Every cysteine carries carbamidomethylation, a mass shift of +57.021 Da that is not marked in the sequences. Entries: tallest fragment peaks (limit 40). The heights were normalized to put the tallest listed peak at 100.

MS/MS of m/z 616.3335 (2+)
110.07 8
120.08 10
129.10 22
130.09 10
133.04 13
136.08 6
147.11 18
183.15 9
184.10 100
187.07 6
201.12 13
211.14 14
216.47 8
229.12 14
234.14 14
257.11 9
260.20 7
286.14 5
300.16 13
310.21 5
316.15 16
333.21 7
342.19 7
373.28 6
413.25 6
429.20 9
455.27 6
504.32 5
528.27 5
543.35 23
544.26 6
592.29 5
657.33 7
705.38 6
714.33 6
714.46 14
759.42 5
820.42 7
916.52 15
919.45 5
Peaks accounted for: 129.10 y1-H2O, 130.09 y1-NH3, 147.11 y1, 260.20 y2, 316.15 b2, 373.28 y3, 504.32 y4, 714.46 y6, 916.52 y8
Candidates:
#1 SK[+100.0160]SDPIMLLK: 99%
Elemental formula: C54H94N12O18S; Backbone bonds with an ion: 6 of 9; From protein: Pyruvate dehydrogenase E1 component subunit alpha, somatic form, mitochondrial (Pdha1, P35486); Position in protein: 312-321; Order not shown by the fragments: S1-K2, S3-D4, P5-I6

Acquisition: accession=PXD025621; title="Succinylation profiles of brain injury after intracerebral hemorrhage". Taxon: Mus musculus. Brain tissue lysed in urea buffer with nicotinamide and trichostatin A, trypsin-digested, succinyllysine peptides enriched with antibody beads, C18 ZipTip desalting; EASY-nLC 1200 reverse-phase gradient, Q Exactive HF(-X) data-dependent HCD, label-free quantification. Recorded for this sample: strain: C57BL/6; material: brain tissue; treatment: sham (saline injection); time: 3 days after surgery; extract: succinyllysine-enriched peptides. The sample was digested using trypsin. Mass spectrometer Q Exactive HF, fragmentation HCD.